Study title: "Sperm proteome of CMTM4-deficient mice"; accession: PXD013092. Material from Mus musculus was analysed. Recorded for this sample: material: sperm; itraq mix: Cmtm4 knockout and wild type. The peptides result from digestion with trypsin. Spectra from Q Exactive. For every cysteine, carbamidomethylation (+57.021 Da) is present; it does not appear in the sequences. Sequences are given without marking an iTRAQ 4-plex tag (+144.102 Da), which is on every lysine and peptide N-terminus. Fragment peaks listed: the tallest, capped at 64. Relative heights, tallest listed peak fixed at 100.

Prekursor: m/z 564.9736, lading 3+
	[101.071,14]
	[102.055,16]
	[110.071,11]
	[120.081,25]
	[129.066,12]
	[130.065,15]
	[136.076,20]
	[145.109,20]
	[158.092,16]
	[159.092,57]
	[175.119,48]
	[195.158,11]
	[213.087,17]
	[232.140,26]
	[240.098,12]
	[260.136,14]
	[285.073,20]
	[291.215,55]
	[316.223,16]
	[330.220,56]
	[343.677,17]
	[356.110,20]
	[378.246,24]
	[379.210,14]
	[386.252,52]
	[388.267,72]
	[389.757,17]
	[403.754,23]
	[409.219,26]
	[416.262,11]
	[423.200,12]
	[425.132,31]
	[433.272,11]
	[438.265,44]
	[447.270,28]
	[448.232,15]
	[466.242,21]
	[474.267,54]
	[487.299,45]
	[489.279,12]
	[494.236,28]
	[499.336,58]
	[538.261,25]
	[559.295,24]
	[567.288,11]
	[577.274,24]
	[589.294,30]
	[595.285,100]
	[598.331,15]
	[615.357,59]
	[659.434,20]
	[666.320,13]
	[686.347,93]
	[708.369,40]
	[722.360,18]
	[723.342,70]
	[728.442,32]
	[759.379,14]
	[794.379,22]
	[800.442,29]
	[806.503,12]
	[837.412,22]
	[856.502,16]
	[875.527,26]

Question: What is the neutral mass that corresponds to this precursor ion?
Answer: A neutral mass of 1691.899 Da follows from (m/z − 1.00728) × 3.

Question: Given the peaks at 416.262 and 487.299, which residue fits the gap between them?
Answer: Measured gap 71.037 versus residue mass 71.037: a match to alanine (A).

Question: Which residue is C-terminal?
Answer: R = arginine.

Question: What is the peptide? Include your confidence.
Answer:
  AYSEIEQLQAQIR, 99%

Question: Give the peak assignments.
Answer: {"Q immonium": 101.071, "E immonium": 102.055, "Y immonium": 136.076, "whole tag": 145.109, "y1-17": 158.092, "y1": 175.119, "b2": 379.210, "y3": 416.262, "b3-18": 448.232, "b3": 466.242, "y4": 487.299, "p-17^3+": 559.295, "a4": 567.288, "b4-18": 577.274, "b4": 595.285, "y5-17": 598.331, "y5": 615.357, "b5": 708.369, "y6": 728.442, "b6": 837.412, "y7": 856.502}

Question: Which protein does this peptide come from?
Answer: Hexosyltransferase (mKIAA1402, Q80TE1), residues 344 to 356; the same sequence is also encoded elsewhere (other genes: 1).

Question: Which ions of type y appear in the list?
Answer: y1, y3, y4, y5, y6 and y7.

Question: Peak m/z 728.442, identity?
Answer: That's y6 at m/z 728.442, in other words the last 6 residues (LQAQIR), charge 1+.